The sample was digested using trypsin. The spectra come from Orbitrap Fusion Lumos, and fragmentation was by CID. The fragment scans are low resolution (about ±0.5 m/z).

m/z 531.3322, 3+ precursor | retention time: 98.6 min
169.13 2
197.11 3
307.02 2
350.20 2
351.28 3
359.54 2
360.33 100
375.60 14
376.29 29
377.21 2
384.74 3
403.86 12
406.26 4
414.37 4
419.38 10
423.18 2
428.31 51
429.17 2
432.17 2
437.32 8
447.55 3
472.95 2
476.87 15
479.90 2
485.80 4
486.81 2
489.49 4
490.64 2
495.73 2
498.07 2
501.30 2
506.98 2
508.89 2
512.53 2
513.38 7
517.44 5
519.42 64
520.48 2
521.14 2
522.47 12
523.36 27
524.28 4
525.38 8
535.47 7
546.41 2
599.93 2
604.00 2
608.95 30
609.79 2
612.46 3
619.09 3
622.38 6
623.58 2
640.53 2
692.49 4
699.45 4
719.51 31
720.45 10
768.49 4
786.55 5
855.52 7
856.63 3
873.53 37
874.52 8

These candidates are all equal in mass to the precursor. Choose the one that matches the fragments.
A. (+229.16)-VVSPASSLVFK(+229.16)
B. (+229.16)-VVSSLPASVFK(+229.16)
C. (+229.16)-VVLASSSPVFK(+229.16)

C, that is, (+229.16)-VVLASSSPVFK(+229.16).

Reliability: almost certain
Assignments:
b5^2 350.20
y4^2 360.33
y1 376.29
y1 13C 377.21
y5^2 403.86
b2 428.31
b2 13C 429.17
b7^2 437.32
b8-18^2 476.87
b8^2 485.80
a3 513.38
y2 523.36
y2 13C 524.28
b9^2 535.47
b10^2 608.95
b4 612.46
y3 622.38
b5 699.45
y4 719.51
y4 13C 720.45
b6-18 768.49
b6 786.55
b7-18 855.52
b7-18 13C 856.63
b7 873.53
b7 13C 874.52